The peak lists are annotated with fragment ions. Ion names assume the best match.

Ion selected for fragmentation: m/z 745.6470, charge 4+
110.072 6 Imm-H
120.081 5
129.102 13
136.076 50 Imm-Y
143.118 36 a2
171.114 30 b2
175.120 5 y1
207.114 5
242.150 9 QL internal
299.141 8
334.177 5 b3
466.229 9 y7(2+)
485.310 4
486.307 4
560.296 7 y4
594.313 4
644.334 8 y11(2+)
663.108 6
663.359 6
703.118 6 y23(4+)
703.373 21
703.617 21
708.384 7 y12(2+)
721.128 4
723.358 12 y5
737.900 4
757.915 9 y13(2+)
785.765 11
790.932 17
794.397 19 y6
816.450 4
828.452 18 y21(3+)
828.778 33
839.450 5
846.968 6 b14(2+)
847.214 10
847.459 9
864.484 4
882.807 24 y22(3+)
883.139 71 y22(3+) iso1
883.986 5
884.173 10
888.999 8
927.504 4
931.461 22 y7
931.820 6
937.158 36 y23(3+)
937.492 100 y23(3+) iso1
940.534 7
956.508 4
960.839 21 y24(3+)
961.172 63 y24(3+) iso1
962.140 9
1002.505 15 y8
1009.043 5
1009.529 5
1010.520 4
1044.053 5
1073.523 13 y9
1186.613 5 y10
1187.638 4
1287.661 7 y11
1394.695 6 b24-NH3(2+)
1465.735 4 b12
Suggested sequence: VAYYEDQLRDLVVKTLAAHAYWQAR
Conf.: 0.99
Mods: none
Elemental formula: C137H207N37O38
Calculated monoisotopic mass: 2978.5403 Da
Share of listed intensity explained: 70%
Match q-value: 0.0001
Stretches of unproven order: E5-V12, W22-A24

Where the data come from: The material is from Desulfofundulus sp. TPOSR. The sample: strain: TPOSR (DSM 110707); genome: GCF_011393055.1; material: cells; treatment: lactate (20 mM) as electron donor; time: mid-exponential phase. The peptides come from proteins digested with trypsin. Mass spectrometer: Orbitrap Exploris 480. Fragmentation method: HCD.